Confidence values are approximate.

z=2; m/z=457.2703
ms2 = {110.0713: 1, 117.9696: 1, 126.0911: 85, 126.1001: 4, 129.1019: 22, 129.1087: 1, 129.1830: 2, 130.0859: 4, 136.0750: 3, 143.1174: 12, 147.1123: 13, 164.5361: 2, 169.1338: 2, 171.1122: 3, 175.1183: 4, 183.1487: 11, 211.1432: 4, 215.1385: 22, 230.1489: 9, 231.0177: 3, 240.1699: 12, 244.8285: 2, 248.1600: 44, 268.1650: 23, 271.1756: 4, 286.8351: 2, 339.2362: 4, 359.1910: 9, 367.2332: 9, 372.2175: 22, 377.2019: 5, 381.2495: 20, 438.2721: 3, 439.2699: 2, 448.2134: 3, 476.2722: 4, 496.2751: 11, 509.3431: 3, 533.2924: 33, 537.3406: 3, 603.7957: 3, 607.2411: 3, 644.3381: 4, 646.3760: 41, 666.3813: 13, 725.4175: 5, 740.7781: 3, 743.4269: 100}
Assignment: [Acetyl]-KPLGVETK
Chance of being right: 99%
Modified residues: acetylation on the N-terminus
Precursor error: -2.2 ppm
Backbone bonds with an ion: 7 of 7
Protein: Sciellin (SCEL, O95171)
Organism: Homo sapiens
Precursor neutral mass: 912.526 Da
Residues whose order the peaks leave open: none
Matched peaks: y1-H2O+ = 129.1019 | y1-NH3+ = 130.0859 | a1+ = 143.1174 | y1+ = 147.1123 | b1+ = 171.1122 | int. PL-CO = 183.1487 | int. PL = 211.1432 | y2-H2O+ = 230.1489 | a2+ = 240.1699 | y2+ = 248.1600 | b2+ = 268.1650 | y3-H2O+ = 359.1910 | int. PLGV = 367.2332 | y7++ = 372.2175 | y3+ = 377.2019 | b3+ = 381.2495 | b4+ = 438.2721 | y4+ = 476.2722 | int. PLGVE = 496.2751 | a5+ = 509.3431 | y5+ = 533.2924 | b5+ = 537.3406 | y6+ = 646.3760 | b6+ = 666.3813 | y7-H2O+ = 725.4175 | y7+ = 743.4269

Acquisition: Origin (species): Homo sapiens. Digestion enzyme: trypsin. Dissociation method: HCD.